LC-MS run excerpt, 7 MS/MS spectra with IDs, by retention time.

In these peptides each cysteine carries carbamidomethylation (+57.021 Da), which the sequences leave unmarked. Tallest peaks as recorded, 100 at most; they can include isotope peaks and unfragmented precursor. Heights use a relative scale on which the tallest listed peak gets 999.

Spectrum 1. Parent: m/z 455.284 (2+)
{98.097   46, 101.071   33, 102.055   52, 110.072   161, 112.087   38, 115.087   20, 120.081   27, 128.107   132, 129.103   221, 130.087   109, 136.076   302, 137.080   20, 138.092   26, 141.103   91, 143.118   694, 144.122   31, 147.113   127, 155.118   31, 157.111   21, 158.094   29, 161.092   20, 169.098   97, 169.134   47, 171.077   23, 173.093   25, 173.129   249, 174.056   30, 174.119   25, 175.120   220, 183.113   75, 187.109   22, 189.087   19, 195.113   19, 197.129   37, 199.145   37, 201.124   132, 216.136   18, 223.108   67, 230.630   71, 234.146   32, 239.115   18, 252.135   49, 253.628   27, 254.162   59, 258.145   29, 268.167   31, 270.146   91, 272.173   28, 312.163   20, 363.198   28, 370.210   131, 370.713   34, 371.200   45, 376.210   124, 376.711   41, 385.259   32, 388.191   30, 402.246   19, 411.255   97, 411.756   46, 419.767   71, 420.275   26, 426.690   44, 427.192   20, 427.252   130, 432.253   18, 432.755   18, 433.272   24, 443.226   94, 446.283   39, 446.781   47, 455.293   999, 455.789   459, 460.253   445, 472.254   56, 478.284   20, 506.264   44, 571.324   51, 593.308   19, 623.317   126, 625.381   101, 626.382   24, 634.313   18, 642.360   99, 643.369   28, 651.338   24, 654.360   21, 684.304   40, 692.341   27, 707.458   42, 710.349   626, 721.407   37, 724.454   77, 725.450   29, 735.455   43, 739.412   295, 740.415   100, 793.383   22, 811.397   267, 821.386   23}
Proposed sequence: APVTRPIR (90%)
Share of listed intensity explained: 12%
Annotation: 112.087 [R-NH3 immonium], 141.103 [a2], 158.094 [y1-NH3], 169.098 [b2], 175.120 [y1], 268.167 [b3], 385.259 [y3], 411.255 [y7-NH3(2+)], 411.756 [y7-NH3(2+) isotope], 419.767 [y7(2+)], 446.283 [precursor-H2O(2+)], 625.381 [y5-NH3], 626.382 [y5-NH3 isotope], 707.458 [a7], 724.454 [y6-NH3], 725.450 [y6-NH3 isotope], 735.455 [b7]
Looks chimeric with: VTSYPSTR/2 at m/z 455.74, with 201.124 [b2], 363.198 [y3], 460.253 [y4], 623.317 [y5], 710.349 [y6], 811.397 [y7]

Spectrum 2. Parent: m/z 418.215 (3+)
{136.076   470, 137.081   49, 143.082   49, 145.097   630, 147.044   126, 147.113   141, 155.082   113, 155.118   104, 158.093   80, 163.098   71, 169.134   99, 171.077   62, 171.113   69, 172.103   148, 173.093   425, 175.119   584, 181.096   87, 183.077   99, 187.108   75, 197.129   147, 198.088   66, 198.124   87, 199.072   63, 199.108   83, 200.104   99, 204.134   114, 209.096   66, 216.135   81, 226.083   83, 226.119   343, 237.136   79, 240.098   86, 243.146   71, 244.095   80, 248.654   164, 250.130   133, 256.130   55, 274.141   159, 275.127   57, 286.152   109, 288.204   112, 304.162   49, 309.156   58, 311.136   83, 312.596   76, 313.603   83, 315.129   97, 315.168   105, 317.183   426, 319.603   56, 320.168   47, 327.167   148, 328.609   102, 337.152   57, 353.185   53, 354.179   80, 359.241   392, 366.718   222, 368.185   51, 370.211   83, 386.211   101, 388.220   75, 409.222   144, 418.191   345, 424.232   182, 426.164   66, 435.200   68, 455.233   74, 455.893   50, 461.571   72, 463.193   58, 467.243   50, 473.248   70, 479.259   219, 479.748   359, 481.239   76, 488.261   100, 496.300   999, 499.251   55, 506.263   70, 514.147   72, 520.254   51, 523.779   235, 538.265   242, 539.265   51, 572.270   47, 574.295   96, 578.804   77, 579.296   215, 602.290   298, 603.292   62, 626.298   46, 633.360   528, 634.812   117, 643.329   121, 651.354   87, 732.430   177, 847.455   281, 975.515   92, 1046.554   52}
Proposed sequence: RTQSEIEAYR (99%)
Share of listed intensity explained: 17%
Annotation: 136.076 [Y immonium], 137.081 [Y immonium isotope], 158.093 [y1-NH3], 175.119 [y1], 386.211 [b3], 409.222 [y3], 455.233 [b4-H2O], 473.248 [b4], 520.254 [y4-H2O], 538.265 [y4], 539.265 [y4 isotope], 574.295 [a5], 602.290 [b5], 603.292 [b5 isotope], 651.354 [y5]
Looks chimeric with: TATPQQAQDVHHALR/4 at m/z 418.97, with 173.093 [b2], 274.141 [b3], 288.204 [y2], 359.241 [y3], 496.300 [y4], 499.251 [b5], 633.360 [y5], 732.430 [y6], 847.455 [y7], 975.515 [y8], 1046.554 [y9]

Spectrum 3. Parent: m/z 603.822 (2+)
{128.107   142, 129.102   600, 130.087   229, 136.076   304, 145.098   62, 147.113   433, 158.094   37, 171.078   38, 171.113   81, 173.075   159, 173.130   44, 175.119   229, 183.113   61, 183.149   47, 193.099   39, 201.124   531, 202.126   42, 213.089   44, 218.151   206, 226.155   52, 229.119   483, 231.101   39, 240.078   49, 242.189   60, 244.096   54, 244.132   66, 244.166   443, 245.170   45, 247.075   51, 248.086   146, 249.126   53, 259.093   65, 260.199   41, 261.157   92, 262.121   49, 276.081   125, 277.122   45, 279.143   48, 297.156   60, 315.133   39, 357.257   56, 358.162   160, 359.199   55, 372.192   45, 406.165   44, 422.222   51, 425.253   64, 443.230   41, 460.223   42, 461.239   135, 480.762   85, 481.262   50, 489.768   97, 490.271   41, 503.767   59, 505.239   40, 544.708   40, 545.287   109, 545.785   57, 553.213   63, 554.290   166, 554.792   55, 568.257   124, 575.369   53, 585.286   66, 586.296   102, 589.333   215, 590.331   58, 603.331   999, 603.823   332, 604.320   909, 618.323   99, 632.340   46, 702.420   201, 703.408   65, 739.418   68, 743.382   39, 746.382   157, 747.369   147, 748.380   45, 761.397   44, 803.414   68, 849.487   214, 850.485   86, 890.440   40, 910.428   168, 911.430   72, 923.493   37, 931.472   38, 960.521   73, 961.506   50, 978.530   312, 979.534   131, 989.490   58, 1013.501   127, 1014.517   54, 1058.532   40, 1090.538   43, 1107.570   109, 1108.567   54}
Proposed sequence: VEEFLKNEAK (99%)
Share of listed intensity explained: 49%; Source protein: 6-phosphogluconate dehydrogenase, decarboxylating (733113, Q1HPX8)
Annotation: 129.102 [y1-H2O], 130.087 [y1-NH3], 147.113 [y1], 201.124 [a2], 202.126 [a2 isotope], 218.151 [y2], 229.119 [b2], 231.101 [int(EE-CO)], 242.189 [int(LK)], 244.096 [int(NE)], 249.126 [int(EF-CO)], 259.093 [int(EE)], 277.122 [int(EF)], 315.133 [int(NEA)], 358.162 [b3], 372.192 [int(KNE)], 406.165 [int(EEF)], 422.222 [b7-NH3(2+)], 425.253 [y7(2+)], 443.230 [y4-H2O], 461.239 [y4], 480.762 [y8-H2O(2+)], 481.262 [y8-H2O(2+) isotope], 489.768 [y8(2+)], 490.271 [y8(2+) isotope], 505.239 [b4], 545.287 [y9-H2O(2+)], 545.785 [y9-H2O(2+) isotope], 554.290 [y9(2+)], 554.792 [y9(2+) isotope], 589.333 [y5], 590.331 [y5 isotope], 603.823 [precursor(2+)], 618.323 [b5], 702.420 [y6], 849.487 [y7], 850.485 [y7 isotope], 960.521 [y8-H2O], 961.506 [y8-NH3], 978.530 [y8], 979.534 [y8 isotope], 989.490 [b8], 1090.538 [y9-NH3], 1107.570 [y9], 1108.567 [y9 isotope]

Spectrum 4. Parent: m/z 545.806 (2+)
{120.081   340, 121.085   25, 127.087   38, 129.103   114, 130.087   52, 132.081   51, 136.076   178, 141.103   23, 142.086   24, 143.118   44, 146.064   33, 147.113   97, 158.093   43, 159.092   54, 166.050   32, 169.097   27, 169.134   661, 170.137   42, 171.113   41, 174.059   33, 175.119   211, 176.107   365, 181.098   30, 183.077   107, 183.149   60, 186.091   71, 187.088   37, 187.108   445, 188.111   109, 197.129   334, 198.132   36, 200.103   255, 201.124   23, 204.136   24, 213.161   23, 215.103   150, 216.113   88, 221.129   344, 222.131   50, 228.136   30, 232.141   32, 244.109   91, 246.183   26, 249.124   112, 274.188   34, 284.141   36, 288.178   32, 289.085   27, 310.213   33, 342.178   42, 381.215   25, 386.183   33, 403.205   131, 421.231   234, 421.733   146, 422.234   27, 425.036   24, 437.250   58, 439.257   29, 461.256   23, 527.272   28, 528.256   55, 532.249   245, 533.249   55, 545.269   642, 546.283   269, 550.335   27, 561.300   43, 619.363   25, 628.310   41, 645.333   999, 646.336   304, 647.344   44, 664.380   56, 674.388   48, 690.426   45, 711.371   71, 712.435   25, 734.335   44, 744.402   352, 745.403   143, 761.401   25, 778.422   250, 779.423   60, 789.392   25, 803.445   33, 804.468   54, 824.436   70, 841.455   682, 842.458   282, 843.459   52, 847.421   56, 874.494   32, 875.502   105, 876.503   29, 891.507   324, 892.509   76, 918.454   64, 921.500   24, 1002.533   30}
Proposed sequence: AQINNLYVR (99%)
Share of listed intensity explained: 15%; Source protein: ATP-dependent Clp protease proteolytic subunit (A0A8R2M806)
Annotation: 136.076 [Y immonium], 158.093 [y1-NH3], 175.119 [y1], 183.077 [b2-NH3], 200.103 [b2], 274.188 [y2], 437.250 [y3], 550.335 [y4], 664.380 [y5], 761.401 [y6-NH3], 778.422 [y6], 779.423 [y6 isotope], 891.507 [y7], 892.509 [y7 isotope], 1002.533 [y8-NH3]
Looks chimeric with: FTPVLENNR/2 at m/z 545.29, with 249.124 [b2], 403.205 [y3], 532.249 [y4], 645.333 [y5], 744.402 [y6], 841.455 [y7]

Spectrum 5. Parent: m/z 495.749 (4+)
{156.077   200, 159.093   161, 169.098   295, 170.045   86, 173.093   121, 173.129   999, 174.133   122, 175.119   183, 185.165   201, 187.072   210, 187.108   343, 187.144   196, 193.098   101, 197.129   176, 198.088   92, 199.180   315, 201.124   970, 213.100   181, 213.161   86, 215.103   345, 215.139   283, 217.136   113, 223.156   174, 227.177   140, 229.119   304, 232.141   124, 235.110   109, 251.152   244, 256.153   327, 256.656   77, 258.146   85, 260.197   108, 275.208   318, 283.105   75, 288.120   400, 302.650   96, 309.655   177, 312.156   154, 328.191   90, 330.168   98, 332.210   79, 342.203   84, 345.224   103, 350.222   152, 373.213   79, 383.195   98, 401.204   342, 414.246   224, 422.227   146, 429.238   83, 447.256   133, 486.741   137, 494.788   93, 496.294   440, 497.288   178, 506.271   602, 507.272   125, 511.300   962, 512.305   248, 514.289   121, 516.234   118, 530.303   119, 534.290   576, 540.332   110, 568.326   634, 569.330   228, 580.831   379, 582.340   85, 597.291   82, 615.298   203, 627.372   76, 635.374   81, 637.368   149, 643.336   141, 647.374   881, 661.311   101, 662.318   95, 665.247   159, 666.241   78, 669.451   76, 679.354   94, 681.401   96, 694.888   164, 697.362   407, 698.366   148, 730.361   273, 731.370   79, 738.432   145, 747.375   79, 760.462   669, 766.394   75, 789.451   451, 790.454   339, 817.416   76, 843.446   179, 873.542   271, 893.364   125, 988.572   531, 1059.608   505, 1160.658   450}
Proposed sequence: EGNMHNIDLILSHPSFR (90%)
Share of listed intensity explained: 10%; Source protein: Vitellogenin domain-containing protein (101743290, A0A8R2M810)
Annotation: 175.119 [y1], 187.072 [b2], 283.105 [b3-H2O], 422.227 [y7(2+)], 506.271 [y4], 507.272 [y4 isotope], 643.336 [y5], 665.247 [b6-H2O], 730.361 [y6], 731.370 [y6 isotope], 766.394 [y13-NH3(2+)], 843.446 [y7], 893.364 [b8-H2O]

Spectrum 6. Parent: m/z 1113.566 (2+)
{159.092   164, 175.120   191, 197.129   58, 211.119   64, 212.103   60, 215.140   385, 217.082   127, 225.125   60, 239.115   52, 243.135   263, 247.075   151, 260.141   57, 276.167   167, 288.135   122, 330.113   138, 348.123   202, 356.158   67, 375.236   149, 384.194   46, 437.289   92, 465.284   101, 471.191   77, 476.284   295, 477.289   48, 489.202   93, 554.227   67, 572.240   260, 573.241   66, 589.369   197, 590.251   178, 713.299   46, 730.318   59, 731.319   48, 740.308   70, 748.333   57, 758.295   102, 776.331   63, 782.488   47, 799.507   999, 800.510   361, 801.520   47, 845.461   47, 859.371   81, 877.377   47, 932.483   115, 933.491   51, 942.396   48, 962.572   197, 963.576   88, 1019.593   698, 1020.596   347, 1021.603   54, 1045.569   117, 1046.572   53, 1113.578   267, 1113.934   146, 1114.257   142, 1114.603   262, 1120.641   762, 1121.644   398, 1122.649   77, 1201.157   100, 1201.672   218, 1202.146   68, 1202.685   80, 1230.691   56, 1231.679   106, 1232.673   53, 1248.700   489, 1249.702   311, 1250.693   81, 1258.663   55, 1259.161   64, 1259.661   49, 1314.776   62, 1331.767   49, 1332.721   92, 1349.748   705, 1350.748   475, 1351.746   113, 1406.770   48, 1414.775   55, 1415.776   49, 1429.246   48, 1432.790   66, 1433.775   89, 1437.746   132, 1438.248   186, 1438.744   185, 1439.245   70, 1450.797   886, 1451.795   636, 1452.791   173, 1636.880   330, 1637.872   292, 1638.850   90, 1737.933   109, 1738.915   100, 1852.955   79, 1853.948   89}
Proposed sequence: EIMDTWTTQTGYPILTVTR (99%)
Share of listed intensity explained: 76%; Source protein: Aminopeptidase (101745887, I3VR83)
Annotation: 159.092 [W immonium], 175.120 [y1], 215.140 [a2], 217.082 [int(DT)], 225.125 [b2-H2O], 243.135 [b2], 247.075 [int(MD)], 260.141 [int(TW-CO)], 276.167 [y2], 288.135 [int(TW)], 330.113 [int(MDT-H2O)], 348.123 [int(MDT)], 375.236 [y3], 471.191 [b4-H2O], 476.284 [y4], 477.289 [y4 isotope], 489.202 [b4], 572.240 [b5-H2O], 573.241 [b5-H2O isotope], 589.369 [y5], 590.251 [b5], 748.333 [a6], 776.331 [b6], 799.507 [y7], 800.510 [y7 isotope], 801.520 [y7 2nd isotope], 859.371 [b7-H2O], 877.377 [b7], 962.572 [y8], 963.576 [y8 isotope], 1019.593 [y9], 1020.596 [y9 isotope], 1021.603 [y9 2nd isotope], 1120.641 [y10], 1121.644 [y10 isotope], 1122.649 [y10 2nd isotope], 1230.691 [y11-H2O], 1231.679 [y11-NH3], 1232.673 [y11-NH3 isotope], 1248.700 [y11], 1249.702 [y11 isotope], 1332.721 [y12-NH3], 1349.748 [y12], 1350.748 [y12 isotope], 1351.746 [y12 2nd isotope], 1432.790 [y13-H2O], 1433.775 [y13-NH3], 1450.797 [y13], 1451.795 [y13 isotope], 1452.791 [y13 2nd isotope], 1636.880 [y14], 1637.872 [y14 isotope], 1737.933 [y15], 1852.955 [y16], 1853.948 [y16 isotope]

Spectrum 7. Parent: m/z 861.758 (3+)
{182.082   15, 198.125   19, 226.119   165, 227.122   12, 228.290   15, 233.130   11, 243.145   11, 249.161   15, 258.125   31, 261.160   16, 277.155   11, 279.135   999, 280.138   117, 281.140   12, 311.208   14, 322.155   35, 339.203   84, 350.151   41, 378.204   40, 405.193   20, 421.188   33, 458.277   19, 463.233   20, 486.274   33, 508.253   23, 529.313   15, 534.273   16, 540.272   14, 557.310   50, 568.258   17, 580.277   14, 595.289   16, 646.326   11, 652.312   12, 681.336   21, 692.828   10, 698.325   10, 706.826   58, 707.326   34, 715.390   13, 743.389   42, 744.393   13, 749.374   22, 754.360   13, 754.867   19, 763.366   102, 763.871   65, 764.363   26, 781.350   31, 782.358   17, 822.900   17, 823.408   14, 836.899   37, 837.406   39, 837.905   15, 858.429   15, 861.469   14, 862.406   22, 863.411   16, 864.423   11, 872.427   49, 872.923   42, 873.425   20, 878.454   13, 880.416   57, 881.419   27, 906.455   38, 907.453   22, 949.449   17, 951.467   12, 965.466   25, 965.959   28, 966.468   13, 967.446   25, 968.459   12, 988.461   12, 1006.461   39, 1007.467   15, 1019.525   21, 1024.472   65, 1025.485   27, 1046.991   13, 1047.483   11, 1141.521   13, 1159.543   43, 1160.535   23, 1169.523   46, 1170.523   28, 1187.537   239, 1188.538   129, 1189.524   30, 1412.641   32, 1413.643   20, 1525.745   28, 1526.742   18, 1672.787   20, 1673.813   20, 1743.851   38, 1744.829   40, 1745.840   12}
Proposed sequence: EALGHSGEVSGYPQLFAWYIVPY (99%)
Share of listed intensity explained: 85%
Annotation: 182.082 [y1], 198.125 [int(PQ-CO)], 226.119 [int(PQ)], 227.122 [int(PQ) isotope], 249.161 [int(YI-CO)], 258.125 [int(AW)], 261.160 [int(LF)], 277.155 [int(YI)], 279.135 [y2], 280.138 [y2 isotope], 281.140 [y2 2nd isotope], 322.155 [int(WY-CO)], 339.203 [int(PQL)], 350.151 [int(WY)], 378.204 [y3], 405.193 [int(FAW)], 421.188 [int(AWY)], 463.233 [int(WYI)], 486.274 [int(PQLF)], 508.253 [b5], 534.273 [int(AWYI)], 557.310 [int(PQLFA)], 568.258 [int(FAWY)], 595.289 [b6], 652.312 [b7], 698.325 [b14-NH3(2+)], 706.826 [b14(2+)], 707.326 [b14(2+) isotope], 743.389 [int(PQLFAW)], 744.393 [int(PQLFAW) isotope], 754.360 [b15-H2O(2+)], 754.867 [b15-NH3(2+)], 763.366 [b15(2+)], 763.871 [b15(2+) isotope], 781.350 [b8], 782.358 [b8 isotope], 836.899 [b16(2+)], 837.406 [b16(2+) isotope], 837.905 [b16(2+) 2nd isotope], 872.427 [b17(2+)], 872.923 [b17(2+) isotope], 873.425 [b17(2+) 2nd isotope], 880.416 [b9], 881.419 [b9 isotope], 949.449 [b10-H2O], 965.466 [b18(2+)], 965.959 [b18(2+) isotope], 966.468 [b18(2+) 2nd isotope], 967.446 [b10], 1006.461 [b11-H2O], 1007.467 [b11-H2O isotope], 1024.472 [b11], 1025.485 [b11 isotope], 1046.991 [b19(2+)], 1047.483 [b19(2+) isotope], 1159.543 [a12], 1169.523 [b12-H2O], 1170.523 [b12-H2O isotope], 1187.537 [b12], 1188.538 [b12 isotope], 1412.641 [b14], 1413.643 [b14 isotope], 1525.745 [b15], 1526.742 [b15 isotope], 1672.787 [b16], 1743.851 [b17]

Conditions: Sample: Bombyx mori. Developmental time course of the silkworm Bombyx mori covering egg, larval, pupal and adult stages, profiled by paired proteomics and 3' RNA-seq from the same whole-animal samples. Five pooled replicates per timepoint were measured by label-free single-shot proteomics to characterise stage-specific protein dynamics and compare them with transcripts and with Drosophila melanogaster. Proteins were digested with trypsin. Data were collected with HCD fragmentation on Orbitrap Exploris 480.